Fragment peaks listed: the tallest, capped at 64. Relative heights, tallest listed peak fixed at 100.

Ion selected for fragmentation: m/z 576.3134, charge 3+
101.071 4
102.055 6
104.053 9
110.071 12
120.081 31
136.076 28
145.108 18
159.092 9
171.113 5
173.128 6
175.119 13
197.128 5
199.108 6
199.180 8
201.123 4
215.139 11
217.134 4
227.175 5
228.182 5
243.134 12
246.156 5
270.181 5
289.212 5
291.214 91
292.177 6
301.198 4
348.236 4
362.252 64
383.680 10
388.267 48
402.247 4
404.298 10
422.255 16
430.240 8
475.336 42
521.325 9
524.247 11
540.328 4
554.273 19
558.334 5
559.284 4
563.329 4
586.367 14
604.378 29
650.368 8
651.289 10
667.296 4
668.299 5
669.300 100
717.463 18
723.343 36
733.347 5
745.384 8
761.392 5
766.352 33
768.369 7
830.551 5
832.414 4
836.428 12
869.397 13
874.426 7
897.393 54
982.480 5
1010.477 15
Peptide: [+144.1021]-FFDDPMLLELAK[+144.1021] - 0.99
Modifications: an iTRAQ 4-plex tag on the N-terminus and an iTRAQ 4-plex tag on K12
Elemental formula: C76[13C]6H127N15[15N]2O21S
Theoretical neutral mass: 1725.9255 Da
Error: -4.1 ppm
Matched intensity: 64%
Bonds covered: 10 of 11
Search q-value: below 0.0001
Protein: 116 kDa U5 small nuclear ribonucleoprotein component (Eftud2, O08810)
Precursor neutral mass: 1725.918 Da
Annotated peaks:
101.071 4 n/a
102.055 6 imm E
104.053 9 imm M
110.071 12 n/a
120.081 31 imm F
136.076 28 n/a
145.108 18 cleaved tag
159.092 9 n/a
171.113 5 n/a
173.128 6 n/a
175.119 13 n/a
197.128 5 n/a
199.108 6 n/a
199.180 8 int. LL-28
201.123 4 n/a
215.139 11 int. LE-28
217.134 4 n/a
227.175 5 int. LL
228.182 5 n/a
243.134 12 int. LE
246.156 5 n/a
270.181 5 n/a
289.212 5 n/a
291.214 91 y1
292.177 6 b1
301.198 4 n/a
348.236 4 n/a
362.252 64 y2
383.680 10 n/a
388.267 48 n/a
402.247 4 n/a
404.298 10 n/a
422.255 16 n/a
430.240 8 n/a
475.336 42 y3
521.325 9 n/a
524.247 11 n/a
540.328 4 n/a
554.273 19 b3
558.334 5 n/a
559.284 4 n/a
563.329 4 n/a
586.367 14 y4-18
604.378 29 y4
650.368 8 n/a
651.289 10 b4-18
667.296 4 n/a
668.299 5 n/a
669.300 100 b4
717.463 18 y5
723.343 36 n/a
733.347 5 n/a
745.384 8 n/a
761.392 5 n/a
766.352 33 b5
768.369 7 n/a
830.551 5 y6
832.414 4 n/a
836.428 12 n/a
869.397 13 a6
874.426 7 n/a
897.393 54 b6
982.480 5 a7
1010.477 15 b7

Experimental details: organism=Mus musculus. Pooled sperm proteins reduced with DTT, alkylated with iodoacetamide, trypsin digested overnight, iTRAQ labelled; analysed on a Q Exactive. Sample details: material: sperm; itraq mix: Cmtm4 knockout and wild type. Protease for the digest: trypsin. What were the spectra measured on? Q Exactive.